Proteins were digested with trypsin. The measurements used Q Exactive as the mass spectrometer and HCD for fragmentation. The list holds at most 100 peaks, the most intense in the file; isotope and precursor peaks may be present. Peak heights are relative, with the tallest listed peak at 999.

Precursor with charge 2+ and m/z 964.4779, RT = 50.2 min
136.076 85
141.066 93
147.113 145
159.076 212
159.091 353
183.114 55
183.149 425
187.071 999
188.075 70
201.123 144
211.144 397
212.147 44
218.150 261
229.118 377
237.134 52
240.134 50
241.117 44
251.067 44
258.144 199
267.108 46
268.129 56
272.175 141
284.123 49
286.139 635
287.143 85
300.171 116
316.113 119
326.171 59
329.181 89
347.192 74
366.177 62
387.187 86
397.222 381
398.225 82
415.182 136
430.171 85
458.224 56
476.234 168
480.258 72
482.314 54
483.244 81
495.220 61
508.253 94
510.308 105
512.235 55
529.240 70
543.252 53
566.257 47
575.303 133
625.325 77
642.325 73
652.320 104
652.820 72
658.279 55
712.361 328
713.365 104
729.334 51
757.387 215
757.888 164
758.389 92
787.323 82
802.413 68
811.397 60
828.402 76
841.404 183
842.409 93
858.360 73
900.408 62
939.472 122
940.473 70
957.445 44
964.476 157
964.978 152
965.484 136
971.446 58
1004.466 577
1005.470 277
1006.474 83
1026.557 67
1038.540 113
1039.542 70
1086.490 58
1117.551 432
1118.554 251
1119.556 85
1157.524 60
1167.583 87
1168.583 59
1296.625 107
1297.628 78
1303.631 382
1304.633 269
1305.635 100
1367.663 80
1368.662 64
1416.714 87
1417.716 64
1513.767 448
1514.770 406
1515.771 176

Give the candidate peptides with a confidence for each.
GEVEPLWIYEHVEEAK
How sure: very strong, 99%
Competing matches: none

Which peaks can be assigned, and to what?
147.11 y1 | 218.15 y2 | 347.19 y3 | 476.23 y4 | 575.30 y5 | 712.36 y6 | 841.40 y7 | 1004.47 y8 | 1117.55 y9 | 1303.63 y10 | 652.32 y10++ | 1416.71 y11 | 1513.77 y12 | 757.39 y12++ | 187.07 b2 | 286.14 b3 | 415.18 b4 | 512.24 b5 | 811.40 b7 | 201.12 y2-NH3 | 329.18 y3-H2O | 458.22 y4-H2O | 268.13 b3-H2O | 159.08 a2 | 258.14 a3 | 387.19 a4 | 964.48 prec++ | 183.15 PL-CO internal | 211.14 PL internal | 229.12 EV internal | 237.13 HV internal | 267.11 EH internal | 272.18 LW-CO internal | 300.17 LW internal | 326.17 VEP internal | 366.18 EHV internal | 397.22 PLW internal | 430.17 YEH internal | 495.22 EHVE internal | 510.31 PLWI internal | 529.24 YEHV internal | 543.25 IYEH internal | 802.41 PLWIYE internal | 136.08 imm Y | 159.09 imm W | 188.08 b2 M+1 | 212.15 PL internal M+1 | 287.14 b3 M+1 | 398.23 PLW internal M+1 | 652.82 y10++ M+1 | 713.37 y6 M+1 | 757.89 y12++ M+1 | 758.39 y12++ M+2 | 842.41 y7 M+1 | 964.98 prec++ M+1 | 965.48 prec++ M+2 | 1005.47 y8 M+1 | 1006.47 y8 M+2 | 1118.55 y9 M+1 | 1119.56 y9 M+2 | 1304.63 y10 M+1 | 1305.64 y10 M+2 | 1417.72 y11 M+1 | 1514.77 y12 M+1 | 1515.77 y12 M+2

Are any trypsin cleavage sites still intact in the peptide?
Count: 0.

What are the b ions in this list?
b2, b3, b4, b5 and b7.